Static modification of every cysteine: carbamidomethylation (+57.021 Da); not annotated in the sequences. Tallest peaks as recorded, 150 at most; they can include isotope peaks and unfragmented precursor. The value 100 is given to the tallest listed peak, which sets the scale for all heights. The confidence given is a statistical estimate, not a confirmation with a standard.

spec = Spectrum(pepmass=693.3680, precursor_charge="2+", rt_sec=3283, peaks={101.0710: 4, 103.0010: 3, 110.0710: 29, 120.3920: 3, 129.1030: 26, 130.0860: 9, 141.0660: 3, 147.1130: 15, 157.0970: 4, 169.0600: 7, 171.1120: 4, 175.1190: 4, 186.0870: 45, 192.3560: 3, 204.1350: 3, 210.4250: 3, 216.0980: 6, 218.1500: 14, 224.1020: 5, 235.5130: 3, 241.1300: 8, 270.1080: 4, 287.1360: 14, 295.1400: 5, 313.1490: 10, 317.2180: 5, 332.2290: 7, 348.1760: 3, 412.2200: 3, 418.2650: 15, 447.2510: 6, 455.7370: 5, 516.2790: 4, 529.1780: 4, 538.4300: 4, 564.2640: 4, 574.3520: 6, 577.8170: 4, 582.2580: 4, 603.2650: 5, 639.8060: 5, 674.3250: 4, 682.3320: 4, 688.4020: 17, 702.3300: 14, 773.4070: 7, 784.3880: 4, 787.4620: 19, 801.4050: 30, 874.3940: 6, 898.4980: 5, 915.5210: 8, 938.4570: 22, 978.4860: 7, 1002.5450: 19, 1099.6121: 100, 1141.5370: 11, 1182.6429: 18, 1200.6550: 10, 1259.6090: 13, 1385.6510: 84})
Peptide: ANTPSQVNGVTVAK, 90%
Modified residues: none
Molecular formula: C58H100N18O21
Calculated monoisotopic mass: 1384.7310 Da
Share of listed intensity explained: 55%
Backbone bonds with an ion: 11 of 13
Protein match: Myb-binding protein 1A (Mybbp1a, O35821)
Location: 1232-1245
Species: Rattus norvegicus
Observed mass: 1384.721 Da
Annotation:
* 1099.61 = y11+
* 186.09 = b2+
* 129.10 = y1-H2O+
* 1002.55 = y10+
* 787.46 = y8+
* 1182.64 = y12-H2O+
* 688.40 = y7+
* 418.27 = y4+
* 147.11 = y1+
* 218.15 = y2+
* 287.14 = b3+
* 313.15 = int(NTP)
* 1200.66 = y12+
* 130.09 = y1-NH3+
* 915.52 = y9+
* 169.06 = b2-NH3+
* 216.10 = int(NT)
* 574.35 = y6+
* 295.14 = int(NTP-H2O)
* 317.22 = y3+
* 898.50 = y9-NH3+
* 270.11 = b3-NH3+
* 101.07 = Imm-Q
* 582.26 = b6-NH3+
* 171.11 = int(VA)
* 157.10 = int(GV)
* 412.22 = int(PSQV)
Likely also present: RGQTCVVHYTGMLEDGKK, charge 3, m/z 693.67; its peaks: y3+ 332.23, b5+ 603.27, b6+ 702.33, b7+ 801.41, b8+ 938.46, y9+ 978.49

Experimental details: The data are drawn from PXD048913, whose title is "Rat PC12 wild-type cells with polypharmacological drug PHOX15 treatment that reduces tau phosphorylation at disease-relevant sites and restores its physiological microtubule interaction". The sample was sourced from Rattus norvegicus. Proteolysis was carried out with trypsin. Instrument for these spectra: Q Exactive.